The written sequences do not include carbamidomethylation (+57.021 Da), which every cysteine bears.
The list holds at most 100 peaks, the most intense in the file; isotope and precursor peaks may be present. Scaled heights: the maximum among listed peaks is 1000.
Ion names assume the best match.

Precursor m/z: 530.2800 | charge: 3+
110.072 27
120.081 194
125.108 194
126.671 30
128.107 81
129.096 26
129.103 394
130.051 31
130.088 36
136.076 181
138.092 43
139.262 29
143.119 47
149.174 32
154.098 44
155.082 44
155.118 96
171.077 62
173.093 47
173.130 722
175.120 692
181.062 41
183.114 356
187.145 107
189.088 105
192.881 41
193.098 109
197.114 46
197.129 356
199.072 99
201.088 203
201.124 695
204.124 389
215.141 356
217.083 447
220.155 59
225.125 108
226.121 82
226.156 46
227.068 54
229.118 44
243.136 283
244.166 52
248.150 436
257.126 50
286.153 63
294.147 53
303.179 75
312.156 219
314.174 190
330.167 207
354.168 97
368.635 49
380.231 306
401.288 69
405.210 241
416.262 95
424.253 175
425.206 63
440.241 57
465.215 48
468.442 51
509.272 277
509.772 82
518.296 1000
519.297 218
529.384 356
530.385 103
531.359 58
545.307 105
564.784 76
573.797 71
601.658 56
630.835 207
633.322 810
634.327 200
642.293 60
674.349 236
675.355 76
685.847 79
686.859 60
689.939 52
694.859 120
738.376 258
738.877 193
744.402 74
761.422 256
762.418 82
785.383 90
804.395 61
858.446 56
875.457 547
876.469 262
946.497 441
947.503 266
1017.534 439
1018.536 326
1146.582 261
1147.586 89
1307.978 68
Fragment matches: 175.120: y1+ +R, 405.210: y3+ +TE, 518.296: y4+ +L, 633.322: y5+ +D, 761.422: y6+ +K, 875.457: y7+ +N, 946.497: y8+ +A, 1017.534: y9+ +A, 509.272: y9++, 1146.582: y10+ +E, 573.797: y10++, 694.859: y12++ +EL, 738.376: y13++ +S, 201.124: b2+ +LS, 330.167: b3+ +E, 286.153: y2-H2O+, 744.402: y6-NH3+, 858.446: y7-NH3+, 564.784: y10-H2O++, 685.847: y12-H2O++, 183.114: b2-H2O+, 312.156: b3-H2O+, 173.130: a2+, 173.093: int EA-CO, 187.145: int LT-CO, 189.088: int SE-CO, 197.129: int LT-H2O, 199.072: int SE-H2O, 201.088: int EA, 215.141: int LT, 217.083: int SE, 225.125: int EL-H2O, 229.118: int DL, 243.136: int EL, 257.126: int AAN, 314.174: int LEA, 509.772: y9++ M+1, 519.297: y4+ M+1, 634.327: y5+ M+1, 738.877: y13++ M+1, 762.418: y6+ M+1, 947.503: y8+ M+1, 1018.536: y9+ M+1, 1147.586: y10+ M+1
First choice: LSELEAANKDLTER [99%]
Modified residues: none; Elemental formula: C66H113N19O26; Calculated mass: 1587.8104 Da; Precursor mass error: +4.9 ppm; Share of listed intensity explained: 67%; From protein: Spindle assembly abnormal protein 6 homolog (SASS6, Q6UVJ0); Location: 254-267; Taxon: Homo sapiens

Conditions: Sampled organism(s): Homo sapiens. The proteins underwent trypsin digestion. Fragmentation was done with HCD.